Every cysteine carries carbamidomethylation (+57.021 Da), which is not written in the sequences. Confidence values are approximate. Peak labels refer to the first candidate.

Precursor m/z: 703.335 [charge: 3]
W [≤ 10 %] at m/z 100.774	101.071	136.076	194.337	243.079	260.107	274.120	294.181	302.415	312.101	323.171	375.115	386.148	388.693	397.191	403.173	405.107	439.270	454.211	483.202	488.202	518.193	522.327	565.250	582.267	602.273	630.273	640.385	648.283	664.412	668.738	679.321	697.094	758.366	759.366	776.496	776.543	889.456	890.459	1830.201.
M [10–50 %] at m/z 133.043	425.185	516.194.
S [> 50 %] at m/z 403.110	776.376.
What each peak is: 425.185 is y6²⁺; 776.376 is b6; 388.693 is b6²⁺; 889.456 is b7; 274.120 is b2-H2O; 758.366 is b6-H2O; 386.148 is internal-QCP; 101.071 is imm Q; 133.043 is imm C(cam); 136.076 is imm Y
Proposed sequence: YQCPKVLPCLHTFCER
Match confidence: 60%
Lower-ranked matches: none in contention

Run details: Biological source: Homo sapiens. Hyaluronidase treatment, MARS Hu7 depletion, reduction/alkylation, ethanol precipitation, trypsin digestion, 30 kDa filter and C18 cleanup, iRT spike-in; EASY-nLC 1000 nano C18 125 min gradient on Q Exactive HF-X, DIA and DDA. Sample details: material: synovial fluid; clinical group: knee osteoarthritis. Proteins were cut into peptides with trypsin. The instrument in this experiment was Q Exactive HF-X; ions were fragmented by HCD.